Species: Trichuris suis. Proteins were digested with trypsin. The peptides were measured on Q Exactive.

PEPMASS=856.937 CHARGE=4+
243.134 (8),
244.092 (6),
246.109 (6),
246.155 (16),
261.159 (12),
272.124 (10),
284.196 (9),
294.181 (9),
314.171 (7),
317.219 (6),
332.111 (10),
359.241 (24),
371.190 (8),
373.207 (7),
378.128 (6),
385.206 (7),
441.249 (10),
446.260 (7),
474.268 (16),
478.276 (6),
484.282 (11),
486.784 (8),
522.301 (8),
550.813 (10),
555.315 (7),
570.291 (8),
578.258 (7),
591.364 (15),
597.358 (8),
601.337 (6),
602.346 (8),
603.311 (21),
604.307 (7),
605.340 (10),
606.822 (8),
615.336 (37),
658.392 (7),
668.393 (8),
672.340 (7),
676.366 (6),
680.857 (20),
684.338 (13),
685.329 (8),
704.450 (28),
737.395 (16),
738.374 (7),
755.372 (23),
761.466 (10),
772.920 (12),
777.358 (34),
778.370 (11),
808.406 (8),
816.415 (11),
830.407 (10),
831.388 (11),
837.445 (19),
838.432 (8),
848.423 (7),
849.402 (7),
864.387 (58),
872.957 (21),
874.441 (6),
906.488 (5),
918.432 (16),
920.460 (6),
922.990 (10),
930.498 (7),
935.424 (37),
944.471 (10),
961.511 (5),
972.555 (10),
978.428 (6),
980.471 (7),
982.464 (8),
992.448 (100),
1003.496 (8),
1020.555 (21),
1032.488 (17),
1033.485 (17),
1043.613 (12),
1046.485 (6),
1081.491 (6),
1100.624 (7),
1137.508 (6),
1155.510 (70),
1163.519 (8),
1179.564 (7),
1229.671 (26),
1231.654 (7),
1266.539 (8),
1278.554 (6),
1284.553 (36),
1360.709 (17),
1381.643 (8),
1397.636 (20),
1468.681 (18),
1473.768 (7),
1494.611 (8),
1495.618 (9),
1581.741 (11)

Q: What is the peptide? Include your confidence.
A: ILGAHVIGPNAGEMIAEAVIALEYGASC(+71.04)EDIAR, probability 0.90

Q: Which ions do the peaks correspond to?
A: LE internal 243.13, y2 246.16, AEA internal 272.12, b3 284.20, IAE internal 314.17, y3 359.24, AEAV internal 371.19, IAEA internal 385.21, y4 474.27, b10-NH3++ 478.28, b10++ 486.78, b11++ 522.30, b12++ 550.81, y10++ 578.26, b6 591.36, y5 603.31, b13-NH3++ 606.82, b13++ 615.34, b14-NH3++ 672.34, b14++ 680.86, b7 704.45, b15++ 737.40, b8 761.47, b16++ 772.92, y6 777.36, b17++ 837.45, y7 864.39, b18++ 872.96, y8 935.42, b10 972.56, y9 992.45, b11 1043.61, b12 1100.62, y10-H2O 1137.51, y10 1155.51, b13 1229.67, y11-H2O 1266.54, y11 1284.55, b14 1360.71, y12 1397.64, y13 1468.68, b15 1473.77, y14 1581.74